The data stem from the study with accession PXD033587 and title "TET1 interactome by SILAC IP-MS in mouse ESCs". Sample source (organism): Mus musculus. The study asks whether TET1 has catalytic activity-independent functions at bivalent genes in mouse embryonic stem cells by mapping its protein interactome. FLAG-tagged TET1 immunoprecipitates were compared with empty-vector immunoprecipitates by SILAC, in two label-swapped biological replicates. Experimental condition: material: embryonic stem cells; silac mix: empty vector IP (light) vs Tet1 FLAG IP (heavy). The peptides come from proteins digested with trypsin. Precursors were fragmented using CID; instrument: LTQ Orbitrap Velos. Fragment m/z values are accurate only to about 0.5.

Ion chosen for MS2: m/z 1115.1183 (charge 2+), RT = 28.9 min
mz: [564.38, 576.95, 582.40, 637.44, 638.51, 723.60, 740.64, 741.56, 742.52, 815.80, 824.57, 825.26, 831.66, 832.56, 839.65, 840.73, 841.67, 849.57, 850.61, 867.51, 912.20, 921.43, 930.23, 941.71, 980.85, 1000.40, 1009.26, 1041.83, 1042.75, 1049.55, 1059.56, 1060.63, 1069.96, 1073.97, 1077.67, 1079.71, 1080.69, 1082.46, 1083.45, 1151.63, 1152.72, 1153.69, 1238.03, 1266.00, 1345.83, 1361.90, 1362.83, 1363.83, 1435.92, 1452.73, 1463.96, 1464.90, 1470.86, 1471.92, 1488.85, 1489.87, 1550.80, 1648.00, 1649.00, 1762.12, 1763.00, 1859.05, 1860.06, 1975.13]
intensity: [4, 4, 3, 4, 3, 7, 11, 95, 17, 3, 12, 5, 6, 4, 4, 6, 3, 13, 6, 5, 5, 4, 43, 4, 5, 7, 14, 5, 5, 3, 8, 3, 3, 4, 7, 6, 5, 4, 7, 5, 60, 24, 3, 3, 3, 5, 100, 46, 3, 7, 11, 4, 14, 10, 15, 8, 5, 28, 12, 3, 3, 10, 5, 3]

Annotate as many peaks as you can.
* 741.56 = y6
* 941.71 = y8 +TV
* 1152.72 = y10 +PN
* 576.95 = y10++
* 1362.83 = y12 +PL
* 1463.96 = y13 +T
* 1550.80 = y14 +S
* 1648.00 = y15 +P
* 824.57 = y15++
* 1762.12 = y16 +N
* 1859.05 = y17 +P
* 930.23 = y17++
* 1009.26 = y19++ +GT
* 582.40 = b6
* 867.51 = b9 +PST
* 1077.67 = b11 +PL
* 1488.85 = b15
* 1345.83 = y12-NH3
* 564.38 = b6-H2O
* 849.57 = b9-H2O
* 1059.56 = b11-H2O
* 1470.86 = b15-H2O
* 839.65 = a9
* 1361.90 = a14
* 742.52 = y6 M+1
* 1153.69 = y10 M+1
* 1363.83 = y12 M+1
* 1464.90 = y13 M+1
* 1471.92 = b15-H2O M+1
* 1489.87 = b15 M+1
* 1649.00 = y15 M+1
* 1763.00 = y16 M+1
* 1860.06 = y17 M+1

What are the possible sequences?
  LVGTPNPSTPLPNTVPQFIAR(+10.01) (very high)